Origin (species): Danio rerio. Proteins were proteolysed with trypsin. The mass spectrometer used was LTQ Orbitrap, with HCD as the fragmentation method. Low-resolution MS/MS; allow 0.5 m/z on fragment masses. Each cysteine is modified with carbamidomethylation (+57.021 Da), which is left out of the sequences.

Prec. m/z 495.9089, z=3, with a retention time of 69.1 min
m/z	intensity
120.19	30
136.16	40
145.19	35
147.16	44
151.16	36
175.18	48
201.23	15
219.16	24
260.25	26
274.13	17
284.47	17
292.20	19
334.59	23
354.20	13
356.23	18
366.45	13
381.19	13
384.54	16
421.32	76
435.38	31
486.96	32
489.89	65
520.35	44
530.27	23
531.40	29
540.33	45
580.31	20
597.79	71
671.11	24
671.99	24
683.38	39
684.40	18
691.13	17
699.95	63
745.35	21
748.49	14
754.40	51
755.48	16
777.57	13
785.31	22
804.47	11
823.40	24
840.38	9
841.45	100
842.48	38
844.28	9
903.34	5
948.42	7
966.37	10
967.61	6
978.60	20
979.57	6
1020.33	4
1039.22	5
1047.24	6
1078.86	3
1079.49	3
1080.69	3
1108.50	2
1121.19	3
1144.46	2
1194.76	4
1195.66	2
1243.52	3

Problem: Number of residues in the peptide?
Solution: Length: 13 residues.

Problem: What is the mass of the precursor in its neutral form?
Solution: From (m/z − 1.00728) × 3 we get 1484.705 Da.

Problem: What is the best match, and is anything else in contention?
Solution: SGFDTHSAYVFVR
Match probability: 99%
Other candidates: -

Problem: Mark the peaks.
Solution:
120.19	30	imm F
136.16	40	imm Y
145.19	35	b2
147.16	44	?
151.16	36	?
175.18	48	y1
201.23	15	?
219.16	24	?
260.25	26	?
274.13	17	y2 or b3-H2O
284.47	17	?
292.20	19	b3
334.59	23	?
354.20	13	?
356.23	18	?
366.45	13	?
381.19	13	?
384.54	16	?
421.32	76	y3
435.38	31	?
486.96	32	?
489.89	65	?
520.35	44	y4
530.27	23	?
531.40	29	y9-H2O++
540.33	45	y9++
580.31	20	?
597.79	71	y10++
671.11	24	?
671.99	24	?
683.38	39	y5
684.40	18	y5 iso1
691.13	17	?
699.95	63	y12++
745.35	21	?
748.49	14	?
754.40	51	y6
755.48	16	y6 iso1
777.57	13	?
785.31	22	b8-H2O
804.47	11	?
823.40	24	?
840.38	9	?
841.45	100	y7
842.48	38	y7 iso1
844.28	9	?
903.34	5	?
948.42	7	b9-H2O
966.37	10	b9
967.61	6	?
978.60	20	y8
979.57	6	y8 iso1
1020.33	4	?
1039.22	5	?
1047.24	6	?
1078.86	3	?
1079.49	3	y9
1080.69	3	?
1108.50	2	?
1121.19	3	?
1144.46	2	?
1194.76	4	y10
1195.66	2	y10 iso1
1243.52	3	?

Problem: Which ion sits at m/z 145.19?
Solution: The signal at m/z 145.19 corresponds to b2, namely the first 2 residues (SG), charge 1+.

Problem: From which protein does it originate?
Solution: Myomesin 1A (skelemin) (myom1a, A0A8M1NUG4), residues 368 to 380.

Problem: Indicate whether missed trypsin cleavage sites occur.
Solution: No site was missed.

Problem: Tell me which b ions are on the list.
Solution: b2, b3 and b9.